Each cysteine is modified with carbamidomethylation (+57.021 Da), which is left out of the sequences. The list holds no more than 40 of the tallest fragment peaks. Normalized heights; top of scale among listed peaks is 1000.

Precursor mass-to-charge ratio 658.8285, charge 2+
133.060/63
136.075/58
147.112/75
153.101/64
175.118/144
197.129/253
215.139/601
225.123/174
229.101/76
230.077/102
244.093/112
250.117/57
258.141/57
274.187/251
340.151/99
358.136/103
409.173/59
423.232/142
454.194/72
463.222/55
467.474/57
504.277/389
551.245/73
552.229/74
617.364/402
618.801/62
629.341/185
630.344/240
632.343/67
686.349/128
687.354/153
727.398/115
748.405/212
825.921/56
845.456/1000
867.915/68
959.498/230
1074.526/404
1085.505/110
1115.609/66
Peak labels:
175.118  y1
215.139  a2
225.123  b2-H2O
229.101  int. PM
230.077  int. DN
274.187  y2
340.151  b3-H2O
423.232  y7^2
454.194  b4-H2O
504.277  y4
551.245  b5-H2O
552.229  b5-NH3
617.364  y5
748.405  y6
845.456  y7
959.498  y8
1074.526  y9
Suggested sequence: EIDNPMITEVR
Reliability: 0.99
Not ruled out: -
Modifications: none
Mass error: -1.3 ppm
Share of listed intensity explained: 66%
Cleavages seen: 8 of 10
Neutral mass: 1315.642 Da
Order not shown by the fragments: E1-I2, T8-E9

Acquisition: The enzyme used for digestion was trypsin. Acquired on Q Exactive HF with HCD.